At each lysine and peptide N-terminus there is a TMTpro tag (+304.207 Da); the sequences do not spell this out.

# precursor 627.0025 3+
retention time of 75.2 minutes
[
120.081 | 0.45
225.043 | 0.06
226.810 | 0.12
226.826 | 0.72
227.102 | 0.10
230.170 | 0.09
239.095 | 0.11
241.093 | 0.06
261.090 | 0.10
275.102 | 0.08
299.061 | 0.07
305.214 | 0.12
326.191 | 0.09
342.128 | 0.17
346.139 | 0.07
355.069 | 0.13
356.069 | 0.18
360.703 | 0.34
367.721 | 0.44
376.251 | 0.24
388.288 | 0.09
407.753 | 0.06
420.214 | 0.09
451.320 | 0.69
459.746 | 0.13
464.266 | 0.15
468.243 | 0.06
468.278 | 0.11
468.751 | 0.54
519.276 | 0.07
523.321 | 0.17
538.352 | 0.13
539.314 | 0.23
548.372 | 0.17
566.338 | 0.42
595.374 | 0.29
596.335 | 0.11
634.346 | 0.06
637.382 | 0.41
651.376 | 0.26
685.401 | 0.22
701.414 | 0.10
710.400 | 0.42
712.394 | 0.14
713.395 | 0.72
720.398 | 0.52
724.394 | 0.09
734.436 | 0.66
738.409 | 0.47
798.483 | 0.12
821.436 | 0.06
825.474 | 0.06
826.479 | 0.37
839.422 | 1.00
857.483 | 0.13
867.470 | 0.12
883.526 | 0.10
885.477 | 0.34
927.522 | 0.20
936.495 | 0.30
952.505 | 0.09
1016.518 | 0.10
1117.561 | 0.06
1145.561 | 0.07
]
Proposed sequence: AFQSFMEPADK
Confidence: 99%
Modifications: only the fixed ones | Calculated mass: 1877.9843 Da | Bond coverage: 9 of 10 | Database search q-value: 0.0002 | Measured neutral mass: 1877.986 Da
Fragment annotation: 451.320: y1 | 637.382: y3 | 734.436: y4 | 367.721: y4++ | 376.251: b1 | 523.321: b2 | 651.376: b3 | 738.409: b4 | 885.477: b5 | 1016.518: b6 | 1145.561: b7 | 634.346: b3-NH3 | 720.398: b4-H2O | 867.470: b5-H2O | 857.483: a5 | 1117.561: a7 | 120.081: immonium F | 305.214: cleaved tag

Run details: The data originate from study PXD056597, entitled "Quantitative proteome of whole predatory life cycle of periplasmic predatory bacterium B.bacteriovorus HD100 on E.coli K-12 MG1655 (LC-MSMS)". Species of origin: Bdellovibrio bacteriovorus HD100. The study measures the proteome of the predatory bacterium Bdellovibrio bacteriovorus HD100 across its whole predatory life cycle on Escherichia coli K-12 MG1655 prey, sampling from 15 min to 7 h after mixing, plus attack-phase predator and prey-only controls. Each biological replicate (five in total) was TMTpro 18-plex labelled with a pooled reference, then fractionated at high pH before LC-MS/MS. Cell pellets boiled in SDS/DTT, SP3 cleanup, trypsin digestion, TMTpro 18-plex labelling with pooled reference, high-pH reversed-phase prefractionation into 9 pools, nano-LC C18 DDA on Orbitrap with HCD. Conditions of this sample: strain: HD100 and K-12 MG1655; material: cell pellet; genotype: wild type; medium: Ca/HEPES buffer. Protease for the digest: trypsin. MS used: Orbitrap Fusion Lumos.